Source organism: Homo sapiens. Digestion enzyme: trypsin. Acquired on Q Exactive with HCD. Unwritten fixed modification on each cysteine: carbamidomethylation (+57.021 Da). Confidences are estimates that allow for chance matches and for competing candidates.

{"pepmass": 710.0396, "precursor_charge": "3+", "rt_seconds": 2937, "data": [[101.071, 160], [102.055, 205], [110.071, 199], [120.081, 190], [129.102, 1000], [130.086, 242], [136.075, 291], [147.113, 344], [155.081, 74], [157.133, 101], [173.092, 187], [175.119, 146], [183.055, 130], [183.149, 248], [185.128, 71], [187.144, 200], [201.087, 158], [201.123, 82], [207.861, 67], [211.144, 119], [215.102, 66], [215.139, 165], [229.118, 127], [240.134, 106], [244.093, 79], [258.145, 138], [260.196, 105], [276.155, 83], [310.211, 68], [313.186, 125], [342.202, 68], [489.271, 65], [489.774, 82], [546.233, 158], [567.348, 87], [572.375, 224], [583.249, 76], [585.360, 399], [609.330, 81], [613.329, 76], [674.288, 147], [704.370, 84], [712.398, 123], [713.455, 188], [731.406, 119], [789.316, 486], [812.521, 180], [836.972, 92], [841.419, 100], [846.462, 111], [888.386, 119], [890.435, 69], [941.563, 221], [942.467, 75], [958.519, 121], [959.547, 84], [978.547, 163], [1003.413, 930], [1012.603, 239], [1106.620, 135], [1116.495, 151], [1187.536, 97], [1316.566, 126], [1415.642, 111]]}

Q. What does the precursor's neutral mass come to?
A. Mass (neutral) 2127.097 Da, computed as (m/z − 1.00728) × 3.

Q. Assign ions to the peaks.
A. 147.113 -> y1 +K, 276.155 -> y2 +E, 585.360 -> y5 +PLV, 713.455 -> y6 +K, 812.521 -> y7 +V, 941.563 -> y8 +E, 1012.603 -> y9 +A, 546.233 -> b4, 674.288 -> b5 +Q, 789.316 -> b6 +D, 888.386 -> b7 +V, 1003.413 -> b8 +D, 1116.495 -> b9 +L, 1187.536 -> b10 +A, 1316.566 -> b11 +E, 1415.642 -> b12 +V, 129.102 -> y1-H2O, 130.086 -> y1-NH3, 258.145 -> y2-H2O, 567.348 -> y5-H2O, 102.055 -> a1, 157.133 -> int(LA-CO), 173.092 -> int(AE-CO), 183.149 -> int(PL-CO), 185.128 -> int(LA), 201.087 -> int(AE), 201.123 -> int(DL-CO), 211.144 -> int(PL), 215.102 -> int(DV), 229.118 -> int(DL), 244.093 -> int(QD), 310.211 -> int(PLV), 342.202 -> int(LVE), 101.071 -> Q immonium

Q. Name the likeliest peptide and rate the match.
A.
- (+42.01)-SREMQDVDLAEVKPLVEK, 0.99

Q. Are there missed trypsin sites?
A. 1; cleavage was missed after R2.